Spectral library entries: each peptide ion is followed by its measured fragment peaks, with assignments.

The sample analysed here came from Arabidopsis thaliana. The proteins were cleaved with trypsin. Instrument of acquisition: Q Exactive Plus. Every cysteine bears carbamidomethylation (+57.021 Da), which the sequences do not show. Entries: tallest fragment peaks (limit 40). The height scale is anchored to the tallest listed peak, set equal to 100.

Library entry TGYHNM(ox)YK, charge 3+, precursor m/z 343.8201
102.056 ... 16
110.071 ... 48 [imm. H]
112.087 ... 6
113.071 ... 6
115.086 ... 9
129.101 ... 100 [y1-H2O]
130.087 ... 32 [y1-NH3]
131.082 ... 10 [a2]
136.076 ... 54 [imm. Y]
147.112 ... 46 [y1]
158.092 ... 8
173.128 ... 22
175.119 ... 38
186.122 ... 6
189.086 ... 8
193.097 ... 36
197.127 ... 24
217.081 ... 6
253.164 ... 7
288.202 ... 19
301.128 ... 7
310.175 ... 6 [y2]
322.660 ... 8 [y5-CH4SO(2+)]
329.190 ... 7
340.141 ... 8
354.658 ... 16 [y5(2+)]
358.148 ... 6 [int GYH]
385.233 ... 6
432.698 ... 7
456.289 ... 6
464.696 ... 8 [y7(2+)]
467.311 ... 6
468.268 ... 11
471.323 ... 8
484.330 ... 7
500.285 ... 15
507.256 ... 9 [y4-CH4SO]
571.257 ... 13 [y4]
644.320 ... 9
708.311 ... 9 [y5]
Confidence: 0.99

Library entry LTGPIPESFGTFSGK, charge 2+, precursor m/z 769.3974
120.080 ... 11 [imm. F]
127.086 ... 14 [int GP-CO]
129.101 ... 14 [y1-H2O]
136.075 ... 8
147.112 ... 7 [y1]
155.080 ... 37 [int GP]
159.090 ... 6
175.117 ... 4
183.147 ... 29 [int PI-CO]
187.142 ... 9 [a2]
197.127 ... 6 [b2-H2O]
199.106 ... 4 [int PE-CO]
204.132 ... 5 [y2]
211.144 ... 8 [int PI]
215.137 ... 10 [b2]
227.102 ... 7 [int PE]
240.168 ... 18
254.149 ... 8 [b3-H2O]
256.129 ... 10 [int TGP]
258.124 ... 4
268.163 ... 12 [int GPI]
291.164 ... 6 [y3]
341.216 ... 20 [a4]
351.200 ... 7 [b4-H2O]
369.208 ... 16 [b4]
375.237 ... 5
438.223 ... 5 [y4]
454.302 ... 15
464.283 ... 6 [b5-H2O]
482.290 ... 6 [b5]
528.750 ... 21 [y10(2+)]
596.305 ... 9 [y6]
743.370 ... 5 [y7]
830.390 ... 13 [y8]
831.410 ... 6
959.430 ... 5 [y9]
1038.479 ... 6 [y10-H2O]
1056.487 ... 100 [y10]
1169.587 ... 4 [y11]
1323.662 ... 5 [y13]
Confidence: 0.99

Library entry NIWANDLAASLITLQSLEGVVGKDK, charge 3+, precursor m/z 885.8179
120.080 ... 28
129.102 ... 7 [y1-H2O]
130.065 ... 6
130.086 ... 3 [y1-NH3]
136.075 ... 9
141.101 ... 9
147.112 ... 6 [y1]
155.118 ... 15
159.092 ... 35 [imm. W]
175.119 ... 8
183.112 ... 12 [int SL-H2O]
200.138 ... 100 [a2]
201.122 ... 8 [int SL]
211.143 ... 3
215.140 ... 3 [int IT]
228.134 ... 27 [b2]
230.128 ... 3 [int WA-CO]
254.148 ... 3
258.122 ... 7 [int WA]
262.142 ... 3 [y2]
325.187 ... 3
414.204 ... 9
447.253 ... 10 [y4]
485.251 ... 6 [b4]
487.193 ... 3 [int WAND]
546.319 ... 6 [y5]
702.412 ... 7 [y7]
831.440 ... 6
1031.567 ... 9 [y10]
1142.595 ... 3 [y11-NH3]
1159.636 ... 8 [y11]
1160.610 ... 7
1214.674 ... 6 [y23(2+)]
1215.156 ... 6
1272.735 ... 3 [y12]
1373.750 ... 12 [y13]
1486.806 ... 8
1487.840 ... 6
1686.943 ... 5 [y16]
1758.968 ... 3
Confidence: 0.99

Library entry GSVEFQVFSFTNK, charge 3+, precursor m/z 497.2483
101.070 ... 8 [imm. Q]
102.055 ... 4 [imm. E]
110.071 ... 4
115.086 ... 5
117.065 ... 4 [a2]
120.080 ... 100 [imm. F]
129.102 ... 22 [y1-H2O]
130.085 ... 6 [y1-NH3]
136.075 ... 13
145.059 ... 5 [b2]
147.111 ... 11 [y1]
159.091 ... 5
165.102 ... 5
175.118 ... 7
191.116 ... 4
199.179 ... 4
201.121 ... 8 [int VE-CO]
207.112 ... 9 [int FS-CO]
219.112 ... 4
226.117 ... 14 [b3-H2O]
229.117 ... 8 [int VE]
231.110 ... 6 [int FT-H2O]
235.107 ... 9 [int FS]
244.125 ... 6 [b3]
249.122 ... 4 [int FT]
258.145 ... 9
259.108 ... 6
261.153 ... 11 [y2]
276.132 ... 8 [int FQ]
362.197 ... 12 [y3]
373.170 ... 7 [b4]
387.160 ... 5
508.282 ... 8
509.274 ... 12 [y4]
520.238 ... 4 [b5]
596.293 ... 24 [y5]
621.367 ... 11
734.456 ... 11
743.371 ... 20 [y6]
842.435 ... 6 [y7]
Confidence: 0.99

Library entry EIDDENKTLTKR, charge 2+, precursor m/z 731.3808
129.103 ... 16
147.112 ... 4
175.119 ... 48 [y1]
197.127 ... 14
215.140 ... 57 [a2]
225.122 ... 11 [b2-H2O]
231.062 ... 5 [int DD]
232.138 ... 10
243.129 ... 6
303.212 ... 8 [y2]
340.146 ... 9 [b3-H2O]
360.103 ... 7 [int DDE]
404.264 ... 16 [y3]
430.766 ... 5 [y7(2+)]
455.180 ... 8 [b4-H2O]
471.293 ... 6
473.191 ... 4 [b4]
486.287 ... 7 [y8-H2O(2+)]
495.290 ... 11 [y8(2+)]
517.340 ... 12 [y4]
552.808 ... 24 [y9(2+)]
553.301 ... 13
601.804 ... 8 [y10-NH3(2+)]
610.310 ... 34 [y10(2+)]
610.826 ... 16
618.398 ... 36 [y5]
619.385 ... 8
666.863 ... 13 [y11(2+)]
667.355 ... 7
713.367 ... 11
713.870 ... 18
722.376 ... 100 [p-H2O(2+)]
746.480 ... 15 [y6]
860.541 ... 19 [y7]
861.527 ... 8
989.587 ... 11 [y8]
990.568 ... 5
1104.592 ... 9 [y9]
1202.599 ... 4 [y10-NH3]
1219.631 ... 27 [y10]
Confidence: 0.99

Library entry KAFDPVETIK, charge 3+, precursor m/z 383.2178
102.055 ... 7 [imm. E]
120.080 ... 50 [imm. F]
129.103 ... 88 [y1-H2O]
130.086 ... 60 [y1-NH3]
136.076 ... 39
147.112 ... 100 [y1]
159.092 ... 11
169.134 ... 13 [int PV-CO]
175.119 ... 12
185.090 ... 7 [int DP-CO]
187.145 ... 18
191.117 ... 10
197.127 ... 8 [int PV]
201.122 ... 8
207.110 ... 8
213.086 ... 22 [int DP]
221.130 ... 19
231.098 ... 16 [int ET]
260.197 ... 37 [y2]
326.168 ... 10 [int PVE]
329.195 ... 11 [b3-H2O]
345.189 ... 10
347.206 ... 33 [b3]
361.241 ... 19 [y3]
376.187 ... 8
399.200 ... 9
416.227 ... 68
444.218 ... 21 [b4-H2O]
445.215 ... 11 [b4-NH3]
454.271 ... 9
462.236 ... 91 [b4]
472.277 ... 45 [y4-H2O]
490.290 ... 68 [y4]
517.330 ... 9
529.344 ... 11
541.279 ... 8 [b5-H2O]
559.288 ... 27 [b5]
589.363 ... 14 [y5]
600.379 ... 9
635.375 ... 12
Confidence: 0.99